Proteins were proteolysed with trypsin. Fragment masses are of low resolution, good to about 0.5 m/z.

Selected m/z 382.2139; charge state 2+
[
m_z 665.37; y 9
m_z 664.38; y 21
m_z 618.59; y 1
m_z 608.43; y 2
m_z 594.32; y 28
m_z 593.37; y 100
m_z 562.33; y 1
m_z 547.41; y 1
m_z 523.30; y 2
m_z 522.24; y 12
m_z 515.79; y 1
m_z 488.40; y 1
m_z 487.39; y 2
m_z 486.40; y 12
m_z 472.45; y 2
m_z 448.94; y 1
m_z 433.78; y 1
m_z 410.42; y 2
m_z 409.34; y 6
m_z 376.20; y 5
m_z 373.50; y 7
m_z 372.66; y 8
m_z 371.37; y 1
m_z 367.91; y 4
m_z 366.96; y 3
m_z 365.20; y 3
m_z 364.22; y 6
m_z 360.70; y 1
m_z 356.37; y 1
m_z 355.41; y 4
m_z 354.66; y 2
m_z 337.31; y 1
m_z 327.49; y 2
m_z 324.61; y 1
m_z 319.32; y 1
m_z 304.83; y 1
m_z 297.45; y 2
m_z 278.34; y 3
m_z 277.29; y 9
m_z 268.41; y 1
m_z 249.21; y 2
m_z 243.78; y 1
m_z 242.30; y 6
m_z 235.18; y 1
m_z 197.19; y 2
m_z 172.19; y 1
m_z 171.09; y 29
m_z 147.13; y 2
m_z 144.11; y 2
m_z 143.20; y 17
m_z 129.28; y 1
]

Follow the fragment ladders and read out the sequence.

The precursor at m/z 382.2139 with charge 2+ has a neutral mass of 762.413 Da.

We read the y series from the C-terminus, starting from water plus a proton (19.018):
y 409.34: +390.32 = an unassigned stretch
y 522.24: +112.90 = L/I
y 593.37: +71.13 = A
y 664.38: +71.01 = A
From the last y ion to the intact peptide (MH+): 99.04 = V

The b-ion series, read from the N-terminus, with a start of 1.007 (one proton):
b2 171.09: +170.08 = perhaps A + V, or G + L/I (order unknown)
b3 242.30: +71.21 = A
b4 355.41: +113.11 = L/I
b5 486.40: +130.99 = M
From the final b ion to the full peptide (MH+, water subtracted): 259.01 = perhaps C + R, or K/Q + M (order unknown)

These singly charged ions give only part of the sequence: VAALM<259.01>. I and L are not distinguished.

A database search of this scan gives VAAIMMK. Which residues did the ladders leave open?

MK accounts for the 259.01 gap (calc. 259.135).
The whole peptide comes to 762.413 Da, against 762.413 measured.

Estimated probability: 99%
Ion assignments: a2 at 143.20, b2 at 171.09, b3 at 242.30, y5^2+ at 297.45, b4 at 355.41, b4 iso1 at 356.37, y3 at 409.34, y3 iso1 at 410.42, b5 at 486.40, b5 iso1 at 487.39, y4 at 522.24, y4 iso1 at 523.30, y5 at 593.37, y5 iso1 at 594.32, y6 at 664.38, y6 iso1 at 665.37